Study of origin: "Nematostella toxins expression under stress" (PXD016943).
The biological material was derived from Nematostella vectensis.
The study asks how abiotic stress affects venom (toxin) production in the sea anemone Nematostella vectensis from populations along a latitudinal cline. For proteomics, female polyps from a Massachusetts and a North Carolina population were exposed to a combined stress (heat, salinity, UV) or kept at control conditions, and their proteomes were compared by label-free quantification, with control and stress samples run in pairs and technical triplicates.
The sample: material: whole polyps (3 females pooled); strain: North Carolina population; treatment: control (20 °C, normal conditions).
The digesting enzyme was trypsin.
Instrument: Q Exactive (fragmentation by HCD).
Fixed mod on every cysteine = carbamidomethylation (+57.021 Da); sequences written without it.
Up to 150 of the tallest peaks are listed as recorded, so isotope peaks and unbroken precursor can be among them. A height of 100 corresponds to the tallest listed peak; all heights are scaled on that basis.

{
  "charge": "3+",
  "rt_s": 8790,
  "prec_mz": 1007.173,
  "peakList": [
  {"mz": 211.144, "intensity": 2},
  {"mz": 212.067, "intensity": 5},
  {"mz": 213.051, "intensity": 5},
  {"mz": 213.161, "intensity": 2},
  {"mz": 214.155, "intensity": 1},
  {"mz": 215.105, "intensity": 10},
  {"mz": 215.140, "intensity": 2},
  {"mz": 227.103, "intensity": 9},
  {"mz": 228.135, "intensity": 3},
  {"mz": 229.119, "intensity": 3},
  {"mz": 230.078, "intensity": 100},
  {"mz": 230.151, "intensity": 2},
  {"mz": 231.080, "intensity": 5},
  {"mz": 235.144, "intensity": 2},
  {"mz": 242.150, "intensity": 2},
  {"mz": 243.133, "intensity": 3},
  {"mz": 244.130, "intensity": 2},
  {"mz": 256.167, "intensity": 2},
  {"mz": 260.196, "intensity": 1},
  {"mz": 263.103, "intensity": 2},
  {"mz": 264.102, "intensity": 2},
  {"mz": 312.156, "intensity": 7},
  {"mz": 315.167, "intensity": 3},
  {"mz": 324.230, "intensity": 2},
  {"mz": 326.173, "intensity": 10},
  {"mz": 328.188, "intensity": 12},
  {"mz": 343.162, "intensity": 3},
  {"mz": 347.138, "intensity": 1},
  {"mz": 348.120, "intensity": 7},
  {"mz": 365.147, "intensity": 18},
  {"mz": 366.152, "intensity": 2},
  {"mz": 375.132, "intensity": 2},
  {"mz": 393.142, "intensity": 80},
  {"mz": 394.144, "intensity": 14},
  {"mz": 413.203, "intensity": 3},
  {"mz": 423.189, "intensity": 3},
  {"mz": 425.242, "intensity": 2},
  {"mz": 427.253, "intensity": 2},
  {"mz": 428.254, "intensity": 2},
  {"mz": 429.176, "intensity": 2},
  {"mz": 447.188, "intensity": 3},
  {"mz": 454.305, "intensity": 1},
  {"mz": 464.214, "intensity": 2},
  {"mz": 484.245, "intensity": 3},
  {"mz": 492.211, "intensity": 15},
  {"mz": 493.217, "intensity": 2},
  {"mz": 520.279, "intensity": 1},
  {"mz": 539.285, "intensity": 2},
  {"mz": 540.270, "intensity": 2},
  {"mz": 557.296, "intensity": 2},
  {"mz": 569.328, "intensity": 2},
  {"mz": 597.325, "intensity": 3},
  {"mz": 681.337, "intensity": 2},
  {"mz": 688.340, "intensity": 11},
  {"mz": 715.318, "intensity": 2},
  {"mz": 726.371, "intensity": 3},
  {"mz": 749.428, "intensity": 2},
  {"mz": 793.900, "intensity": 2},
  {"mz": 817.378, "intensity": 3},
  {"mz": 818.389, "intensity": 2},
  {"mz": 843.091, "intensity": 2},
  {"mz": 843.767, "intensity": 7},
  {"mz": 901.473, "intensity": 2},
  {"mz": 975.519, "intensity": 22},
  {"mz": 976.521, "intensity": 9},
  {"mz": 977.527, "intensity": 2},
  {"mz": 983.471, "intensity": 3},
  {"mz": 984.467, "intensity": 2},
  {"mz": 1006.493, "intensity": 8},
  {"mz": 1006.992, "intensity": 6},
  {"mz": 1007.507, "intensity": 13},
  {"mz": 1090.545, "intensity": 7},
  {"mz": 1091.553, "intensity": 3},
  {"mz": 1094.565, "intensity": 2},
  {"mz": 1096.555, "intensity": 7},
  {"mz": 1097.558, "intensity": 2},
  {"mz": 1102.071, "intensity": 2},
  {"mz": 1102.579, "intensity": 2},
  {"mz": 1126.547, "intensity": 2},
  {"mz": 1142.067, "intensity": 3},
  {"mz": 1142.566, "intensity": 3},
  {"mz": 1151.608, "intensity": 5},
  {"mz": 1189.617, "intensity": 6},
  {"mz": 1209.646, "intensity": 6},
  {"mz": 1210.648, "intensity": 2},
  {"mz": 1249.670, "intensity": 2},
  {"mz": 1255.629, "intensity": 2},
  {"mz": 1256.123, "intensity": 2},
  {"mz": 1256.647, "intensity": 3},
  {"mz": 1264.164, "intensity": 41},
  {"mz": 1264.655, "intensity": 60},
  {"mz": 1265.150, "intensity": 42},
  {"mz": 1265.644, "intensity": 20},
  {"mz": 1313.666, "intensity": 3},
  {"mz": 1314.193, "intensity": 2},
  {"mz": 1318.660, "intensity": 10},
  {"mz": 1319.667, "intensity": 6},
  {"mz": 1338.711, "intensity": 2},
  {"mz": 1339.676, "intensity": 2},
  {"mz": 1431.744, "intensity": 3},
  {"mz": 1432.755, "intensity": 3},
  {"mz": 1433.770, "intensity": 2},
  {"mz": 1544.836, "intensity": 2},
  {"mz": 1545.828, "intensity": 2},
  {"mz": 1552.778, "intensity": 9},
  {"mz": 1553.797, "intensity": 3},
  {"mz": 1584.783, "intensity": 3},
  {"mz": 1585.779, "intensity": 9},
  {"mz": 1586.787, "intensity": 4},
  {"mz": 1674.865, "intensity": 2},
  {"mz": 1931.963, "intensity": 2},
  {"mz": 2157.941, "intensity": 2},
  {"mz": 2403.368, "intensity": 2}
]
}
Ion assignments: 260.196 [y2], 520.279 [y4], 749.428 [y6], 975.519 [y8], 1090.545 [y9], 1189.617 [y10], 1318.660 [y11], 1431.744 [y12], 1544.836 [y13], 901.473 [y15^2], 1264.164 [y22^2], 1313.666 [y23^2], 230.078 [b2], 393.142 [b3], 492.211 [b4], 817.378 [b7], 1255.629 [y22-NH3^2], 212.067 [b2-H2O], 213.051 [b2-NH3], 375.132 [b3-H2O], 365.147 [a3], 464.214 [a4], 215.105 [internal VD], 215.140 [internal LE-CO], 227.103 [internal PE], 229.119 [internal EV], 230.151 [internal TK], 243.133 [internal LE], 312.156 [internal VDP], 326.173 [internal VPE], 413.203 [internal PEVS], 425.242 [internal VPEV], 484.245 [internal PEVSA], 597.325 [internal PEVSAL], 231.080 [b2 isotope], 366.152 [a3 isotope], 394.144 [b3 isotope], 493.217 [b4 isotope], 976.521 [y8 isotope], 977.527 [y8 2nd isotope], 1091.553 [y9 isotope], 1256.123 [y22-NH3^2 isotope], 1264.655 [y22^2 isotope], 1265.150 [y22^2 2nd isotope], 1265.644 [y22^2 3rd isotope], 1319.667 [y11 isotope], 1432.755 [y12 isotope], 1433.770 [y12 2nd isotope], 1545.828 [y13 isotope]
Best match: DNYVPEVSALEQELIEVDPETKEMLK isolated at M+1
Chance of being right: 85%
Also possible: none of these (15%)
Calculated mass: 3017.4791 Da
Bonds covered: 14 of 25
Protein: Small ribosomal subunit protein eS17 (NEMVEDRAFT_v1g192160, A7SPQ4)
Protein's organism: Nematostella vectensis